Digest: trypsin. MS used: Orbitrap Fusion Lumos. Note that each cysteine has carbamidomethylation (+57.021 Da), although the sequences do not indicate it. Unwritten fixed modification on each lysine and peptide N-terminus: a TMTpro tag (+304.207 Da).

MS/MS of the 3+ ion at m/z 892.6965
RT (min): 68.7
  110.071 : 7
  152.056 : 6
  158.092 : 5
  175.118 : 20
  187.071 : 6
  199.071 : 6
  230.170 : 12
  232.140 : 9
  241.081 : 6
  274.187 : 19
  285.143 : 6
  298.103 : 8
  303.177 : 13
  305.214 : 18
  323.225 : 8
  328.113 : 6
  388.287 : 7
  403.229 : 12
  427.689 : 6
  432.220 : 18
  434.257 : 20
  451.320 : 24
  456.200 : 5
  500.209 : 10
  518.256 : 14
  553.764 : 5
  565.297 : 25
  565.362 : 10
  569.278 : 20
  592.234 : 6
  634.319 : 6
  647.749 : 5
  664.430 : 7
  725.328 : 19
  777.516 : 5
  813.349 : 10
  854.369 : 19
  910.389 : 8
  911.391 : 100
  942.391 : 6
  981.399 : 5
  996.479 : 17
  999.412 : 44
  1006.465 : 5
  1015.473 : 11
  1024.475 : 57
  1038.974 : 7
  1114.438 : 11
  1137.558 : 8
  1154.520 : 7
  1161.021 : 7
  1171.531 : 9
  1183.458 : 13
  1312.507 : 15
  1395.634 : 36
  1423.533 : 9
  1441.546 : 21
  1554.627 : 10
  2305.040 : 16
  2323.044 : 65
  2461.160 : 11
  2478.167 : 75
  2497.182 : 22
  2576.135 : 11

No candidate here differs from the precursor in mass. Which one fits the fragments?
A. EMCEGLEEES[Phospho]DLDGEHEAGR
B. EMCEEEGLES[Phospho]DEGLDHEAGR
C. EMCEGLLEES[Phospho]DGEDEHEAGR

It is C, EMCEGLLEES[Phospho]DGEDEHEAGR. Count of matched b and y ions: 12 for A, 10 for B and 19 for C.

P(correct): 0.99
Annotation:
immonium H 110.071
y1-NH3 158.092
y1 175.118
internal EG 187.071
y2 232.140
y5^2+ 285.143
y3 303.177
intact tag 305.214
y4 432.220
b1 434.257
y9^2+ 500.209
b2 565.297
y5 569.278
y11-H3PO4^2+ 592.234
b3 725.328
y7 813.349
b4 854.369
b5 911.391
y8 942.391
y9-H2O 981.399
a6 996.479
y9 999.412
b6-H2O 1006.465
b6 1024.475
y10 1114.438
b7 1137.558
y11-H3PO4 1183.458
y12-H3PO4 1312.507
b9 1395.634
y13-H3PO4 1441.546
y14-H3PO4 1554.627